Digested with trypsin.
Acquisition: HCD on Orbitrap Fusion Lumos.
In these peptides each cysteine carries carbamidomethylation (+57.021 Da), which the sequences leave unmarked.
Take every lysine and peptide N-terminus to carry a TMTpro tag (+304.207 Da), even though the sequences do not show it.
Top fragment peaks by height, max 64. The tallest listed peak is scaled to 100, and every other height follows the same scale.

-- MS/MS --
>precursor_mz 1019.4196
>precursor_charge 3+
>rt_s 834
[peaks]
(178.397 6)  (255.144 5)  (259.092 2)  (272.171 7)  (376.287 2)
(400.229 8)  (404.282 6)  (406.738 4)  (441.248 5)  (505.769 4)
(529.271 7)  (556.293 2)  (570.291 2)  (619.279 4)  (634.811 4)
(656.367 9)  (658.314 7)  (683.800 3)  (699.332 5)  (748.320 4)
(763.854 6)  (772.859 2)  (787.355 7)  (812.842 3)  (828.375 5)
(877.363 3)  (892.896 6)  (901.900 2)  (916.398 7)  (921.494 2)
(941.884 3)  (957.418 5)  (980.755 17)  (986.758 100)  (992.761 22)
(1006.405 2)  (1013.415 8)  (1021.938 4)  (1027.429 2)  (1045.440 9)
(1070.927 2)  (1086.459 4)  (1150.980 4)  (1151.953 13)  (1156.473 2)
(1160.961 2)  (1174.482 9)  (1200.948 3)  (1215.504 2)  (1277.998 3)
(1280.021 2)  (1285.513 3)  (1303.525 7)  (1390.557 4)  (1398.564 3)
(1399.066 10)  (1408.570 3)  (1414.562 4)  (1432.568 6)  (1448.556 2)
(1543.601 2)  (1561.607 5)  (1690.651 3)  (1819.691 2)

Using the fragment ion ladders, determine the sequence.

The precursor ion (m/z 1019.4196, charge 3+) has a neutral mass of 3055.237 Da.

y ions in order from the C-terminus, measured from water plus a proton (19.018):
y2 272.171: +253.153 = maybe P + R; order not shown
y3 400.229: +128.058 = Q
y4 529.271: +129.042 = E
y5 658.314: +129.043 = E
y6 787.355: +129.041 = E
y7 916.398: +129.043 = E
y8 1045.440: +129.042 = E
y9 1174.482: +129.042 = E
y10 1303.525: +129.043 = E
y11 1432.568: +129.043 = E
y12 1561.607: +129.039 = E
y13 1690.651: +129.044 = E
y14 1819.691: +129.040 = E
Interval from the last y ion to the full peptide (MH+): 1236.55 = unidentified residues

b series read N-terminus first; origin at a proton (1.007):
b1 404.282: +403.275 = V with the terminal +304.21
b3 656.367: +252.085 = maybe D + H; order not shown

Given the precursor mass, the b ion at 656.367 and the y ion at 1819.691 break bonds that are 581.19 apart: unidentified residues

Partial sequence: V<gap 252.085><gap 581.19>EEEEEEEEEEEQ<gap 253.153>.

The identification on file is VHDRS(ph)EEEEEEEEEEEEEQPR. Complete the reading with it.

252.085 Da is HD, whose residues add up to 252.086.
581.19 Da is RS(ph)EE, whose residues add up to 581.185.
253.153 Da is PR, whose residues add up to 253.154.
The peptide's calculated mass is 3055.238 Da.

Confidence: near certain, 99%
Ion assignments: 272.171 = y2, 400.229 = y3, 529.271 = y4, 658.314 = y5, 787.355 = y6, 916.398 = y7, 1045.440 = y8, 1174.482 = y9, 1303.525 = y10, 1432.568 = y11, 1561.607 = y12, 1690.651 = y13, 1819.691 = y14, 1200.948 = y18^2+, 404.282 = b1, 656.367 = b3, 406.738 = b4^2+, 619.279 = b7^2+, 683.800 = b8^2+, 748.320 = b9^2+, 812.842 = b10^2+, 877.363 = b11^2+, 941.884 = b12^2+, 1006.405 = b13^2+, 1070.927 = b14^2+, 255.144 = y2-NH3, 1027.429 = y8-H2O, 1156.473 = y9-H2O, 1285.513 = y10-H2O, 1414.562 = y11-H2O, 1543.601 = y12-H2O, 1151.953 = y18-H3PO4^2+, 1277.998 = y20-H3PO4^2+, 441.248 = b5-H3PO4^2+, 505.769 = b6-H3PO4^2+, 570.291 = b7-H3PO4^2+, 634.811 = b8-H3PO4^2+, 699.332 = b9-H3PO4^2+, 763.854 = b10-H3PO4^2+, 828.375 = b11-H3PO4^2+, 892.896 = b12-H3PO4^2+, 957.418 = b13-H3PO4^2+, 1021.938 = b14-H3PO4^2+, 1086.459 = b15-H3PO4^2+, 1150.980 = b16-H3PO4^2+, 1215.504 = b17-H3PO4^2+, 1280.021 = b18-H3PO4^2+, 376.287 = a1, 986.758 = precursor-H3PO4^3+, 1013.415 = precursor-H2O^3+, 259.092 = EE internal